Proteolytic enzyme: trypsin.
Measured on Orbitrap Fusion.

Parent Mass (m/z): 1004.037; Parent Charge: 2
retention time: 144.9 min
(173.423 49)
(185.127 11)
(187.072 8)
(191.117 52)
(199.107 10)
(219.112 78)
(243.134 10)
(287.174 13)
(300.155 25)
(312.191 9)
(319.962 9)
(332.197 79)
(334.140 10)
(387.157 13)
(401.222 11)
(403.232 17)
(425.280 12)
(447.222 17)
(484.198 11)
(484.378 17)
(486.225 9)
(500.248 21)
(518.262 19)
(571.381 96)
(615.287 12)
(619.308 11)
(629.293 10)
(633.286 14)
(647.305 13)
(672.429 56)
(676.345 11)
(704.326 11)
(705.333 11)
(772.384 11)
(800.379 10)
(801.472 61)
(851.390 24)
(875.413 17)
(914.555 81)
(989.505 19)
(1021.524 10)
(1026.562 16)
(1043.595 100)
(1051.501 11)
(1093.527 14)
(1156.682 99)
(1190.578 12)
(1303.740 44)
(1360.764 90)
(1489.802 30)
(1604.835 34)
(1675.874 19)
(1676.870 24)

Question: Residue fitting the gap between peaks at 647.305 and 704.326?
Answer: They sit 57.021 apart, and that matches glycine (G) (residue mass 57.021).

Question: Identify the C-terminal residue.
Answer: K = lysine.

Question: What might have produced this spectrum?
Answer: {"AFLADEGFLEIETPTLIK": "high, 99%"}

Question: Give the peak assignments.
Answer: y5 571.381, y6 672.429, y7 801.472, y8 914.555, y9 1043.595, y10 1156.682, y11 1303.740, y12 1360.764, y13 1489.802, y14 1604.835, y15 1675.874, b2 219.112, b3 332.197, b4 403.232, b5 518.262, b6 647.305, b7 704.326, b8 851.390, b10 1093.527, y9-NH3 1026.562, b5-H2O 500.248, b6-H2O 629.293, a2 191.117, a6 619.308, internal LA 185.127, internal AD 187.072, internal TP 199.107, internal LE 243.134, internal LAD 300.155, internal PTL 312.191, internal EGF 334.140, internal FLAD 447.222, y15 M+1 1676.870

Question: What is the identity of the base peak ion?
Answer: mz=1043.595; ion=y9; description=the last 9 residues (EIETPTLIK), charge 1+

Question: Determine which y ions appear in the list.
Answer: y5, y6, y7, y8, y9, y10, y11, y12, y13, y14 and y15.

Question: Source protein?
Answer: Aspartate--tRNA(Asp/Asn) ligase (aspS, C0CUG9, [Clostridium] asparagiforme), residues 161 to 178.

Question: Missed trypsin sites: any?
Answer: None were missed.